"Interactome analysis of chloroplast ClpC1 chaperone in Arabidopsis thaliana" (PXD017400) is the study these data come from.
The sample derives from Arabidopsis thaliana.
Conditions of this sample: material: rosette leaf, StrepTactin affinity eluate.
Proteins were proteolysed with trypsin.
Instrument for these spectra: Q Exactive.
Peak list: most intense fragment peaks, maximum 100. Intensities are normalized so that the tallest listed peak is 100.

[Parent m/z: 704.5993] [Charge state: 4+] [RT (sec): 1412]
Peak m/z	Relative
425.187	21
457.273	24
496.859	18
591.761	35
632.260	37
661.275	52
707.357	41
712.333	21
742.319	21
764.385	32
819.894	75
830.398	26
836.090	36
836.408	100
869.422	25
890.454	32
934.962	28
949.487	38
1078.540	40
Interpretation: FYNLNKEEKESAGQVELESDKETK [fairly confident]
Modified residues: none; Elemental formula: C121H191N31O46; Monoisotopic mass: 2814.3559 Da; Precursor mass error: +4.3 ppm; Cleavages seen: 6 of 23; Observed mass: 2814.368 Da
Matched peaks:
b3	425.187
y6	707.357
b14++	819.894
y7	836.408
b15++	869.422
y8	949.487
y9	1078.540